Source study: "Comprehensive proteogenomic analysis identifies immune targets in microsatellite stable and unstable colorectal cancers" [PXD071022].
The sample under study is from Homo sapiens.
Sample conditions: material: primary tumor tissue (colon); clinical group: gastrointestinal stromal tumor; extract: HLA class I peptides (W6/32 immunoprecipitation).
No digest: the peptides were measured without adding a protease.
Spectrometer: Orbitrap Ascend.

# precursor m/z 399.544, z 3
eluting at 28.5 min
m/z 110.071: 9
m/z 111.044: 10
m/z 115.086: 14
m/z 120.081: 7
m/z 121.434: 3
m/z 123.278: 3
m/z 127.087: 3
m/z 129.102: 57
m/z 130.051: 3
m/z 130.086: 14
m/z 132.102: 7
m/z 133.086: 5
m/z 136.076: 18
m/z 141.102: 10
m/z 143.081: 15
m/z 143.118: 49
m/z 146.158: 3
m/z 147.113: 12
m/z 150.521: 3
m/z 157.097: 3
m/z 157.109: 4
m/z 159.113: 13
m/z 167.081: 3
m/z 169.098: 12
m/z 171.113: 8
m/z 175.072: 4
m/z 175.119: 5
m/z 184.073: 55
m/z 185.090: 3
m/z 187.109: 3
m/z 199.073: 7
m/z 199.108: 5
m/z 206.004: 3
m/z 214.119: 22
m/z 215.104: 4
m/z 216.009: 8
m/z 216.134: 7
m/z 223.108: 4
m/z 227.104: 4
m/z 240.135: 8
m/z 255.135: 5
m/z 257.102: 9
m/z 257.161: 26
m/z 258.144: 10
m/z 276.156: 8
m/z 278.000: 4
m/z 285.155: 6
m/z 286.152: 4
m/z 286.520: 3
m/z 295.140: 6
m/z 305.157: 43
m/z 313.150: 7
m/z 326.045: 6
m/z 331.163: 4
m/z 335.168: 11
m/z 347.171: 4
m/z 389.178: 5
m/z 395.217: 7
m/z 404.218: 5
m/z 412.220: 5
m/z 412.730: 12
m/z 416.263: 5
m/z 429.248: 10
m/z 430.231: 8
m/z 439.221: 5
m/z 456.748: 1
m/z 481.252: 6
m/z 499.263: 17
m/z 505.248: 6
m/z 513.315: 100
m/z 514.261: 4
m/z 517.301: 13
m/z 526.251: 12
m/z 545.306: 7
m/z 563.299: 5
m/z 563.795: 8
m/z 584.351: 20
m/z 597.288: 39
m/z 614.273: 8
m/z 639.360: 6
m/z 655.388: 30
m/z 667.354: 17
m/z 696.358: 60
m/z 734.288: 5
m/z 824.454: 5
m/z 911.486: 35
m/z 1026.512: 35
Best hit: AVDSKVASYEK
Certainty: 99%
Calculated mass: 1195.6085 Da
Bond coverage: 10 of 10
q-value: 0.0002
Species: Homo sapiens
Measured neutral mass: 1195.610 Da
Order not fixed by the main ion series: none
Annotation:
| m/z | ion |
|---|---|
| 129.102 | y1-H2O |
| 130.086 | y1-NH3 |
| 136.076 | Imm-Y |
| 143.118 | a2 |
| 147.113 | y1 |
| 171.113 | b2 |
| 258.144 | a3 |
| 276.156 | y2 |
| 313.150 | int. DSK-H2O |
| 331.163 | int. DSK |
| 404.218 | y7-NH3++ |
| 412.730 | y7++ |
| 430.231 | int. VDSK |
| 439.221 | y3 |
| 505.248 | y9-NH3++ |
| 526.251 | y4 |
| 563.299 | y10++ |
| 597.288 | y5 |
| 696.358 | y6 |
| 824.454 | y7 |
| 911.486 | y8 |
| 1026.512 | y9 |